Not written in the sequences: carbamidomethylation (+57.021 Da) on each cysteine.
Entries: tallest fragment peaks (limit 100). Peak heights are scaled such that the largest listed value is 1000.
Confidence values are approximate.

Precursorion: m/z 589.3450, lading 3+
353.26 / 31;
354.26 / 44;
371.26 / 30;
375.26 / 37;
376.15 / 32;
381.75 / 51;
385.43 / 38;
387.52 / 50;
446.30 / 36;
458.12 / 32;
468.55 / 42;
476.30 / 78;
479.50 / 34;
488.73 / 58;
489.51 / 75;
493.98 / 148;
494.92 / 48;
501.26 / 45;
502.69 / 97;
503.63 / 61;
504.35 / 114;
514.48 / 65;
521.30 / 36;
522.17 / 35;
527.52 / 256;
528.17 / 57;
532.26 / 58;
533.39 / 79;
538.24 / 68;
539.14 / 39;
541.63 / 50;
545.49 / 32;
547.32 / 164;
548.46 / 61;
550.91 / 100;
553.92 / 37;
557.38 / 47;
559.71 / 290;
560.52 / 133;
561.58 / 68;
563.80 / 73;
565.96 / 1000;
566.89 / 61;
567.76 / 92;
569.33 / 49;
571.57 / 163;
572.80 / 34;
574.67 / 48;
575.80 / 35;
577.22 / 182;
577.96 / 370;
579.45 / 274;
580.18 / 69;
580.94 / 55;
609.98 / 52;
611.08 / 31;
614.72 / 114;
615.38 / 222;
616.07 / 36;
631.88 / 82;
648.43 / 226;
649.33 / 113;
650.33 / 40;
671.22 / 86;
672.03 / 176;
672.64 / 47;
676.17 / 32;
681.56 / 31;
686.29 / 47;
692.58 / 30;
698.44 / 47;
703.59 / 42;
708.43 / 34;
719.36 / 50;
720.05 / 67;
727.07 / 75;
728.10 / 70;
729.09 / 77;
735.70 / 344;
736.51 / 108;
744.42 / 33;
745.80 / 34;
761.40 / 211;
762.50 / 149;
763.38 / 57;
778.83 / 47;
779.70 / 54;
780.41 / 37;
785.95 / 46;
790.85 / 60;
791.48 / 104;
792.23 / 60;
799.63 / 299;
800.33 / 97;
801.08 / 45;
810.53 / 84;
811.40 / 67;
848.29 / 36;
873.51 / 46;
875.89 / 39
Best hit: APQQLAGVLDRLPPYK, 99%
Calculated monoisotopic mass: 1764.9887 Da | Mass error: +13.9 ppm | Explained intensity: 29% | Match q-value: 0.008 | Residues the ladder does not order: Q4-L5, V8-L12, P13-Y15
Peaks accounted for: y4 504.35, b5 538.24, y9(2+) 550.91, y15(3+) 565.96, y10(2+) 579.45, y11(2+) 614.72, b12(2+) 631.88, b7-H2O 648.43, y13(2+) 735.70, y14(2+) 799.63, b15(2+) 810.53

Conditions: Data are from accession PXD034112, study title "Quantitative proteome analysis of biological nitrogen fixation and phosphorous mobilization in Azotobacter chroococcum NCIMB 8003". Digestion protease: trypsin. Note that the data were acquired on Orbitrap Fusion with CID fragmentation. MS2 resolution: low (0.5 m/z tolerance).